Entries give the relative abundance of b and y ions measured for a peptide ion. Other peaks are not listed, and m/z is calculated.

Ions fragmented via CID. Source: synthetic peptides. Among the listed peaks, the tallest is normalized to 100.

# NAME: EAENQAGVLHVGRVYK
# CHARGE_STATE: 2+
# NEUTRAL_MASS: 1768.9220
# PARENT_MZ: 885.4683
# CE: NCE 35
#Peak m/z;relative abundance;annotation
310.176;5;y2
409.245;5;y3
564.338;3;y10^2+
565.346;5;y4
572.231;5;b5
599.856;5;y11^2+
622.367;49;y5
643.268;5;b6
663.886;5;y12^2+
681.350;18;b13^2+
720.907;38;y13^2+
721.436;62;y6
730.884;28;b14^2+
785.428;15;y14^2+
799.358;8;b8
812.416;97;b15^2+
820.947;100;y15^2+
858.494;64;y7
912.442;5;b9
971.578;44;y8
1049.501;23;b10
1070.647;13;y9
1127.668;44;y10
1148.569;38;b11
1198.705;28;y11
1205.591;5;b12
1326.764;5;y12
1361.692;5;b13
1460.760;13;b14
END

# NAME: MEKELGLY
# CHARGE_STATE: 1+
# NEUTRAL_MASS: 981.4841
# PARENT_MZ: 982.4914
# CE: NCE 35
#Peak m/z;relative abundance;annotation
389.185;3;b3
518.228;16;b4
594.313;1;y5
631.312;22;b5
688.333;13;b6
722.408;16;y6
801.417;100;b7
851.451;1;y7
END

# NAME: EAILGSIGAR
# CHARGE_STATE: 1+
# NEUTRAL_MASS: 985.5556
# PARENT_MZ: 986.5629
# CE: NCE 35
#Peak m/z;relative abundance;annotation
303.178;3;y3
314.171;2;b3
416.262;4;y4
484.277;5;b5
503.294;4;y5
560.315;8;y6
571.309;5;b6
673.399;7;y7
684.393;3;b7
741.414;2;b8
786.483;6;y8
812.451;2;b9
857.520;100;y9
END

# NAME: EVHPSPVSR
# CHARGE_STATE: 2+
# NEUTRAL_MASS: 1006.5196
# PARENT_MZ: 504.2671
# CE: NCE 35
#Peak m/z;relative abundance;annotation
321.682;6;y6^2+
366.177;34;b3
390.212;54;y7^2+
439.746;11;y8^2+
458.272;6;y4
545.304;6;y5
642.357;100;y6
END

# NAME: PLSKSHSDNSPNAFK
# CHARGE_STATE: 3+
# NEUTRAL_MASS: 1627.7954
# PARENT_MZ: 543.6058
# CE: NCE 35
#Peak m/z;relative abundance;annotation
183.113;13;y3^2+
211.144;9;b2
288.661;1;y5^2+
294.181;3;y2
298.176;2;b3
325.685;4;b6^2+
365.218;2;y3
369.201;4;b7^2+
426.714;17;b8^2+
446.712;1;y8^2+
479.261;8;y4
483.736;8;b9^2+
490.228;5;y9^2+
513.303;7;b5
527.252;13;b10^2+
558.757;4;y10^2+
575.778;2;b11^2+
576.314;14;y5
602.273;9;y11^2+
632.799;5;b12^2+
650.362;8;b6
663.346;6;y6
666.321;7;y12^2+
668.318;11;b13^2+
709.837;100;y13^2+
741.852;11;b14^2+
766.379;46;y14^2+
777.389;19;y7
852.421;1;b8
892.416;6;y8
979.448;8;y9
1203.539;2;y11
END

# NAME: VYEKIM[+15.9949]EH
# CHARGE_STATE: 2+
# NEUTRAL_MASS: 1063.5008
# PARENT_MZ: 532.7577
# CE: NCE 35
#Peak m/z;relative abundance;annotation
156.077;17;y1
263.139;43;b2
285.119;9;y2
337.171;3;y5^2+
392.182;36;b3
401.692;26;y6^2+
432.155;27;y3
455.223;14;b7^2+
483.223;100;y7^2+
520.277;14;b4
545.239;43;y4
633.361;17;b5
673.334;49;y5
780.396;11;b6
802.376;96;y6
909.439;43;b7
965.440;10;y7
END

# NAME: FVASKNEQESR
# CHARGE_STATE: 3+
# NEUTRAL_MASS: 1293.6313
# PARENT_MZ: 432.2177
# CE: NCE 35
#Peak m/z;relative abundance;annotation
247.144;58;b2
262.151;4;y2
318.181;4;b3
391.194;2;y3
445.720;6;y7^2+
489.236;12;y8^2+
517.251;10;b9^2+
524.755;100;y9^2+
574.289;12;y10^2+
END

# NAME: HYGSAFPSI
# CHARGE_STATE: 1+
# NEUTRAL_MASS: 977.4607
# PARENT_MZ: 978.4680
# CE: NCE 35
#Peak m/z;relative abundance;annotation
301.130;3;b2
316.187;8;y3
445.183;2;b4
463.255;4;y4
516.220;11;b5
621.324;4;y6
663.289;100;b6
678.346;4;y7
760.341;7;b7
841.409;6;y8
847.373;16;b8
END

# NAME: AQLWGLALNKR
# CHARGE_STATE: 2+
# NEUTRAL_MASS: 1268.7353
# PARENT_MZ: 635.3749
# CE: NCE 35
#Peak m/z;relative abundance;annotation
200.103;24;b2
301.193;3;y5^2+
303.214;5;y2
313.187;21;b3
357.735;6;y6^2+
386.245;6;y7^2+
417.257;13;y3
479.285;39;y8^2+
499.266;13;b4
530.341;20;y4
535.827;100;y9^2+
556.288;7;b5
601.378;32;y5
669.372;7;b6
714.462;14;y6
740.409;4;b7
771.484;65;y7
853.493;1;b8
957.563;30;y8
1070.647;8;y9
END